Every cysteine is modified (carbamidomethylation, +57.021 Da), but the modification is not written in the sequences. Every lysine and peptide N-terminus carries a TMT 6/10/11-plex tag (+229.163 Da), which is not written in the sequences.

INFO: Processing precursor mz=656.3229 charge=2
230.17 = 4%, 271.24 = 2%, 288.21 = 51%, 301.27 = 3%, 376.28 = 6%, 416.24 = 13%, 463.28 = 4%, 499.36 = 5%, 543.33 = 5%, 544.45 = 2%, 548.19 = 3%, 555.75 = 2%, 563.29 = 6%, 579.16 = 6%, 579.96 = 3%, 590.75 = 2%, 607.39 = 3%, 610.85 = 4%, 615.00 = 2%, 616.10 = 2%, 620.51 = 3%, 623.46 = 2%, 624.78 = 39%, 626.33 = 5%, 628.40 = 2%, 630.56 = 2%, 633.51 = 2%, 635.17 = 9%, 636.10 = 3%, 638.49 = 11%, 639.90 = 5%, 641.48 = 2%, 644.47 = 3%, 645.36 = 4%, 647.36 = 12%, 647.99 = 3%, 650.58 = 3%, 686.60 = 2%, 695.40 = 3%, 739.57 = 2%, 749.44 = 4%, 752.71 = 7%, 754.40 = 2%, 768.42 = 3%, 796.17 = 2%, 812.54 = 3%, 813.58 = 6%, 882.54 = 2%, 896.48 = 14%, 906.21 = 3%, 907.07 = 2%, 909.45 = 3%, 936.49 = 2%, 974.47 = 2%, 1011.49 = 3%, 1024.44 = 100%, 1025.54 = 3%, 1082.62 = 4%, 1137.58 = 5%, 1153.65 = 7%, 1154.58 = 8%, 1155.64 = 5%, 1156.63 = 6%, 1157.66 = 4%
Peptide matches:
* ADFWCDIR	0.99
Calculated mass: 1310.6280 Da | Bonds covered: 5 of 7 | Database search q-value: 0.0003 | Species: Homo sapiens | Observed mass: 1310.631 Da
Fragment assignments:
1024.44: b6
288.21: y2
896.48: y6
416.24: b2
647.36: precursor-H2O^2
1137.58: b7
1011.49: y7
301.27: b1
909.45: b5
1025.54: b6+i
271.24: y2-NH3

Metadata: The biological source of the sample is Homo sapiens. Recorded for this sample: run type: fraction series; strain: Jurkat; material: cells; health: T-cell acute lymphoblastic leukemia cell line; time: 4 hours; tmt channels: vehicle (DMSO) x3, ALV1 1 µM, ALV2 1 µM; fraction: 8. The digestion used trypsin. Precursors were fragmented using CID; instrument: Orbitrap Fusion Lumos. Low-resolution MS/MS; allow 0.5 m/z on fragment masses.